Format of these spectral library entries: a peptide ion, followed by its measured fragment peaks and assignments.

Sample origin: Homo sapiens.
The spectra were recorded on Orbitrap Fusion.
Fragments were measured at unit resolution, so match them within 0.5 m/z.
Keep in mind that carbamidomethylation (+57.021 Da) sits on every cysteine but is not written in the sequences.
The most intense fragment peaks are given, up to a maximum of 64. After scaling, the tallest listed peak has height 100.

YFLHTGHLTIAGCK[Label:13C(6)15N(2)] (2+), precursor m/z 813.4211
m/z 136.08, Int. 18.3
m/z 137.10, Int. 38.5 (y1-H2O)
m/z 155.09, Int. 25.2 (y1)
m/z 166.04, Int. 41.3
m/z 167.03, Int. 16.4
m/z 185.09, Int. 26.3
m/z 209.06, Int. 16.2
m/z 212.17, Int. 33.6
m/z 223.14, Int. 26.0
m/z 234.10, Int. 31.3
m/z 251.15, Int. 100.0
m/z 252.16, Int. 34.6
m/z 282.17, Int. 68.6
m/z 283.17, Int. 51.6
m/z 292.17, Int. 17.3
m/z 311.13, Int. 36.7 (b2)
m/z 315.15, Int. 16.6 (y2)
m/z 322.20, Int. 53.0
m/z 323.20, Int. 31.1
m/z 372.18, Int. 32.2 (y3)
m/z 443.21, Int. 41.7 (y4)
m/z 470.25, Int. 15.5
m/z 526.99, Int. 15.3
m/z 535.99, Int. 15.3 (b9^2+)
m/z 546.32, Int. 15.3
m/z 585.33, Int. 22.9
m/z 593.06, Int. 32.0
m/z 601.89, Int. 32.6 (y11^2+)
m/z 623.46, Int. 45.5
m/z 649.42, Int. 35.1
m/z 657.69, Int. 81.6
m/z 658.30, Int. 74.6 (y12^2+)
m/z 658.91, Int. 34.8
m/z 714.67, Int. 20.9
m/z 756.47, Int. 34.3
m/z 764.11, Int. 81.3
m/z 764.91, Int. 16.4
m/z 769.39, Int. 51.5
m/z 770.41, Int. 40.7 (y7)
m/z 804.53, Int. 30.7 (prec-H2O^2+)
m/z 905.47, Int. 20.7
m/z 907.47, Int. 18.3 (y8)
m/z 963.53, Int. 15.6
m/z 964.46, Int. 33.4 (y9)
m/z 965.46, Int. 15.8 (y9 isotope)
m/z 976.46, Int. 17.0
m/z 1047.53, Int. 26.3 (y10-H2O)
m/z 1052.52, Int. 15.3 (b9-H2O)
m/z 1056.44, Int. 19.6
m/z 1057.42, Int. 28.6
m/z 1065.51, Int. 43.9 (y10)
m/z 1066.52, Int. 18.7 (y10 isotope)
m/z 1156.53, Int. 28.0
m/z 1157.56, Int. 15.7
m/z 1202.58, Int. 26.9 (y11)
m/z 1203.54, Int. 21.3 (y11 isotope)
m/z 1220.52, Int. 18.1
m/z 1245.66, Int. 17.4
m/z 1303.60, Int. 53.2
m/z 1304.60, Int. 20.8
m/z 1333.60, Int. 15.4
m/z 1373.73, Int. 26.7
m/z 1374.66, Int. 82.1
m/z 1375.64, Int. 42.4
Probability correct: 0.99

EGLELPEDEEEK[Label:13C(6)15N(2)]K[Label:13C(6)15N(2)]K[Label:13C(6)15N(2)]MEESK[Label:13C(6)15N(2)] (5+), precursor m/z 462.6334
m/z 159.01, Int. 26.9 (a2)
m/z 169.08, Int. 24.9 (b2-H2O)
m/z 171.16, Int. 43.3
m/z 185.13, Int. 30.0
m/z 187.07, Int. 51.2 (b2)
m/z 199.09, Int. 74.1
m/z 215.15, Int. 30.3
m/z 217.17, Int. 43.2
m/z 224.11, Int. 31.2
m/z 227.02, Int. 50.7
m/z 237.17, Int. 67.3
m/z 238.13, Int. 23.8
m/z 241.10, Int. 34.0
m/z 242.14, Int. 100.0 (y2)
m/z 243.08, Int. 68.1
m/z 245.06, Int. 26.0
m/z 248.07, Int. 27.8
m/z 254.08, Int. 40.4
m/z 259.08, Int. 25.0
m/z 266.09, Int. 25.4
m/z 282.11, Int. 38.7
m/z 300.16, Int. 51.5 (b3)
m/z 342.11, Int. 36.1
m/z 344.72, Int. 26.1
m/z 353.29, Int. 35.8
m/z 356.15, Int. 31.9
m/z 384.22, Int. 30.8
m/z 390.08, Int. 29.7
m/z 411.13, Int. 34.2
m/z 429.19, Int. 45.4 (b4)
m/z 430.09, Int. 42.3
m/z 430.98, Int. 24.1
m/z 438.43, Int. 40.8
m/z 442.74, Int. 49.5
m/z 453.27, Int. 36.0
m/z 469.21, Int. 24.2
m/z 470.12, Int. 29.0
m/z 514.39, Int. 26.7
m/z 520.40, Int. 58.2
m/z 545.43, Int. 24.5
m/z 546.29, Int. 30.8
m/z 551.51, Int. 35.8
m/z 552.42, Int. 25.2
m/z 577.70, Int. 25.2
m/z 584.46, Int. 72.1
m/z 590.01, Int. 80.1
m/z 613.33, Int. 26.0 (y5-H2O)
m/z 631.21, Int. 58.1 (y5)
m/z 632.20, Int. 26.6 (y5 isotope)
m/z 641.35, Int. 38.5
m/z 649.43, Int. 30.1 (y10^2+)
m/z 659.34, Int. 42.4
m/z 706.35, Int. 38.6
m/z 749.43, Int. 23.8 (y6-H2O)
m/z 754.39, Int. 63.1
m/z 755.38, Int. 38.1
m/z 762.41, Int. 30.2
m/z 767.35, Int. 60.8 (y6)
m/z 768.33, Int. 36.3
m/z 770.53, Int. 29.4
m/z 771.53, Int. 54.7 (y12^2+)
m/z 827.10, Int. 41.2
m/z 835.96, Int. 43.9 (y13^2+)
m/z 904.45, Int. 26.6
Probability correct: 0.99

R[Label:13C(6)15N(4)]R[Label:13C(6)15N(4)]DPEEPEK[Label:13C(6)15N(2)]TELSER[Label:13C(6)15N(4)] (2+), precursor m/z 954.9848
m/z 185.13, Int. 11.5 (y1)
m/z 272.18, Int. 3.4
m/z 288.12, Int. 4.0
m/z 317.17, Int. 4.5
m/z 332.13, Int. 2.4
m/z 333.23, Int. 6.5 (b2)
m/z 350.23, Int. 4.6
m/z 403.16, Int. 3.3
m/z 404.29, Int. 2.4
m/z 430.18, Int. 4.2 (b3-H2O)
m/z 447.16, Int. 3.6
m/z 448.22, Int. 15.5 (b3)
m/z 514.36, Int. 4.6 (y4)
m/z 585.59, Int. 3.0
m/z 588.83, Int. 4.0
m/z 667.34, Int. 2.6
m/z 672.20, Int. 4.5
m/z 674.25, Int. 3.7 (b5)
m/z 675.34, Int. 2.2
m/z 689.52, Int. 2.1
m/z 711.55, Int. 2.2
m/z 727.22, Int. 2.8
m/z 734.22, Int. 2.5
m/z 742.74, Int. 3.7
m/z 800.59, Int. 4.1
m/z 803.38, Int. 6.2 (b6)
m/z 854.28, Int. 4.8
m/z 862.90, Int. 5.9
m/z 863.54, Int. 9.7
m/z 872.01, Int. 28.4 (y14^2+)
m/z 872.99, Int. 3.0
m/z 877.39, Int. 2.2
m/z 880.74, Int. 16.3
m/z 891.59, Int. 2.9
m/z 900.21, Int. 7.4
m/z 914.82, Int. 2.2
m/z 923.55, Int. 21.6
m/z 924.38, Int. 2.8
m/z 927.55, Int. 3.2
m/z 932.63, Int. 24.3
m/z 933.31, Int. 3.7
m/z 937.15, Int. 16.0
m/z 946.07, Int. 100.0 (prec-H2O^2+)
m/z 946.90, Int. 4.1
m/z 1062.47, Int. 2.3
m/z 1106.58, Int. 5.8 (y9)
m/z 1107.52, Int. 5.3
m/z 1235.63, Int. 3.4 (y10)
m/z 1236.55, Int. 2.7 (y10 isotope)
m/z 1325.60, Int. 2.1
m/z 1326.55, Int. 2.9
m/z 1343.59, Int. 4.8
m/z 1344.61, Int. 2.3
m/z 1345.57, Int. 2.7
m/z 1396.55, Int. 2.3
m/z 1444.57, Int. 2.5
m/z 1460.81, Int. 3.0
m/z 1461.68, Int. 27.5 (y12)
m/z 1462.63, Int. 24.7 (y12 isotope)
m/z 1463.57, Int. 3.8
m/z 1559.70, Int. 2.6 (y13-NH3)
m/z 1576.61, Int. 5.6
m/z 1577.70, Int. 2.8
m/z 1724.76, Int. 5.9
Probability correct: 0.99

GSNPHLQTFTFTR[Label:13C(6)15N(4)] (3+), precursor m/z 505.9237
m/z 136.08, Int. 52.8
m/z 137.10, Int. 13.3
m/z 145.00, Int. 17.9 (b2)
m/z 155.08, Int. 10.0
m/z 159.06, Int. 8.5
m/z 166.04, Int. 18.0
m/z 167.03, Int. 14.2
m/z 184.05, Int. 11.7
m/z 185.12, Int. 36.3 (y1)
m/z 187.07, Int. 10.5
m/z 207.12, Int. 15.4
m/z 221.14, Int. 23.7
m/z 223.17, Int. 25.5
m/z 235.11, Int. 58.5
m/z 236.02, Int. 8.7
m/z 249.04, Int. 13.0
m/z 251.13, Int. 25.3
m/z 266.15, Int. 9.8
m/z 268.14, Int. 24.2 (y2-H2O or y4^2+)
m/z 283.11, Int. 25.7
m/z 284.13, Int. 14.0
m/z 286.14, Int. 28.5 (y2)
m/z 315.05, Int. 9.8
m/z 331.09, Int. 9.5
m/z 332.11, Int. 13.8
m/z 349.12, Int. 10.0
m/z 350.26, Int. 11.0
m/z 361.18, Int. 10.1
m/z 415.19, Int. 22.1 (y3-H2O)
m/z 433.24, Int. 47.0 (y3)
m/z 434.22, Int. 9.9 (y3 isotope)
m/z 448.58, Int. 21.1
m/z 449.28, Int. 8.3
m/z 476.27, Int. 9.2
m/z 493.12, Int. 8.7 (b5)
m/z 516.21, Int. 8.7 (y4-H2O)
m/z 528.28, Int. 9.3
m/z 533.44, Int. 8.6 (b10-H2O^2+)
m/z 534.25, Int. 100.0 (y4)
m/z 535.31, Int. 20.6 (y4 isotope)
m/z 572.03, Int. 12.3
m/z 580.92, Int. 47.8 (y9^2+)
m/z 584.33, Int. 9.3
m/z 585.45, Int. 16.1
m/z 612.18, Int. 9.4
m/z 629.46, Int. 18.0 (y10^2+)
m/z 681.34, Int. 30.9 (y5)
m/z 698.38, Int. 10.6
m/z 700.31, Int. 31.9
m/z 701.26, Int. 8.6
m/z 782.35, Int. 39.7 (y6)
m/z 783.38, Int. 14.8 (y6 isotope)
m/z 799.50, Int. 18.5
m/z 800.40, Int. 9.0
m/z 863.36, Int. 14.6
m/z 864.41, Int. 8.5
m/z 892.34, Int. 15.4
m/z 893.39, Int. 14.3
m/z 910.41, Int. 49.6 (y7)
m/z 911.46, Int. 19.3 (y7 isotope)
m/z 1005.50, Int. 11.9 (y8-H2O)
m/z 1023.52, Int. 55.4 (y8)
m/z 1024.52, Int. 32.3 (y8 isotope)
m/z 1160.50, Int. 9.9 (y9)
Probability correct: 0.99